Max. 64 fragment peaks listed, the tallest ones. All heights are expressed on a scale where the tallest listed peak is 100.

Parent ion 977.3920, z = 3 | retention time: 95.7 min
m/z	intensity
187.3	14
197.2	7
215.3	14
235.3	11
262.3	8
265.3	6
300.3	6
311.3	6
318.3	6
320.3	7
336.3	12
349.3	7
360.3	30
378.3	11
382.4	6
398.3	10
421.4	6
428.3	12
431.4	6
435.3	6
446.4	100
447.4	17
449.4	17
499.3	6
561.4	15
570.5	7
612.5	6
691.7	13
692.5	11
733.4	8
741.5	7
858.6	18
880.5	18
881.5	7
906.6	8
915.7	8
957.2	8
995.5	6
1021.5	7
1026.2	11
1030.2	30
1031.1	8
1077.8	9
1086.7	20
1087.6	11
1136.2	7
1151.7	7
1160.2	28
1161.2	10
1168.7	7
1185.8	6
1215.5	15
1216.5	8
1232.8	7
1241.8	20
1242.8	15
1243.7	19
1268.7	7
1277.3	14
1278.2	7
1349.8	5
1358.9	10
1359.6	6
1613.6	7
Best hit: LTYAYFIGGDAGDAFDGYDFGDDPSDK with a calcium ion in place of two protons (+37.947 Da); the site is not settled
Est. probability: 0.90
Observed mass: 2929.154 Da
Explained peaks: y2 at 262.3; y3 at 349.3; y4 at 446.4; y5 at 561.4; y7 at 733.4; y8 at 880.5; y9 at 995.5; y11 at 1215.5; y17(2+) at 915.7; y20(2+) at 1030.2; y21(2+) at 1086.7; y22(2+) at 1160.2; y23(2+) at 1241.8; y24(2+) at 1277.3; y25(2+) at 1358.9; b2 at 215.3; b3 at 378.3; b4 at 449.4; b5 at 612.5; b13(2+) at 691.7; b16(2+) at 858.6; b19(2+) at 1026.2; b22(2+) at 1185.8; y4-H2O at 428.3; y17-H2O(2+) at 906.6; y23-H2O(2+) at 1232.8; b2-H2O at 197.2; b3-H2O at 360.3; b4-H2O at 431.4; b6-H2O at 741.5; a2 at 187.3; a4 at 421.4; y4 iso1 at 447.4; y8 iso1 at 881.5; y11 iso1 at 1216.5

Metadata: Sample conditions: material: plasma extracellular vesicles. The digestion used trypsin. MS instrument: Orbitrap Fusion Lumos | fragmentation: HCD. Fragment masses are of low resolution, good to about 0.5 m/z.